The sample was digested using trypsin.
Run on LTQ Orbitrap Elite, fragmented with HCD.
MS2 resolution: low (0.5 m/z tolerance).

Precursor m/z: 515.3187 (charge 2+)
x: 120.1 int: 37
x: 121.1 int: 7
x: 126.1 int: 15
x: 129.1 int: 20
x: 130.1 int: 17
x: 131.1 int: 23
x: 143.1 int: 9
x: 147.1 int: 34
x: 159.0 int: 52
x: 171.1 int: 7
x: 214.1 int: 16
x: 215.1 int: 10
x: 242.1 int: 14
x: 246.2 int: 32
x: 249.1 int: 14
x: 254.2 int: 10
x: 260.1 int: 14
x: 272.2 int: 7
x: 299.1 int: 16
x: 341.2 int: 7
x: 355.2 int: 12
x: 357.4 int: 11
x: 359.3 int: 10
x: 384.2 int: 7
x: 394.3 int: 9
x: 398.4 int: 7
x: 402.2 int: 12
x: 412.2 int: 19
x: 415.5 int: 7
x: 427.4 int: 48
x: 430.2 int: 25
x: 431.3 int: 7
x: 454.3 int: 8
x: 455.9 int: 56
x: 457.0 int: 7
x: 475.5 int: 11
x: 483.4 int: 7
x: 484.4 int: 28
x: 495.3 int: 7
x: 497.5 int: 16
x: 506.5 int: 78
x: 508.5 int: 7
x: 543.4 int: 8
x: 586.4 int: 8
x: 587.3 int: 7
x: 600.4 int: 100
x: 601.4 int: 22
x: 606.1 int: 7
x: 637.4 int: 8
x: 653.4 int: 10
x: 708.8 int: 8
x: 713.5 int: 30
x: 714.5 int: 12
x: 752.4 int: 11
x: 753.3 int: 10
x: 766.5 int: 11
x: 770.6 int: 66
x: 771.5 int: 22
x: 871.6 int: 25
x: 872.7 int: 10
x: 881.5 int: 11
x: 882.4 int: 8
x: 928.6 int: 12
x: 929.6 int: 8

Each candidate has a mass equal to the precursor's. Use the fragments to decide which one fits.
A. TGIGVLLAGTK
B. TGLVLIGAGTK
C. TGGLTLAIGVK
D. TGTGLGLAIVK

The answer is D, TGTGLGLAIVK.

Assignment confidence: near certain
Fragment matches:
129.1,y1-H2O+
131.1,a2+
147.1,y1+
159.0,b2+
242.1,b3-H2O+
246.2,y2+
260.1,b3+
272.2,y5++
299.1,b4-H2O+
341.2,y3-H2O+
357.4,y7++
359.3,y3+
402.2,a5+
412.2,b5-H2O+ or y4-H2O+
427.4,y9-H2O++
430.2,b5+ or y4+
506.5,precursor-H2O++
543.4,y5+
600.4,y6+
601.4,y6+ iso1
653.4,b8-H2O+
713.5,y7+
714.5,y7+ iso1
766.5,b9-H2O+
770.6,y8+
771.5,y8+ iso1
871.6,y9+
872.7,y9+ iso1
928.6,y10+
929.6,y10+ iso1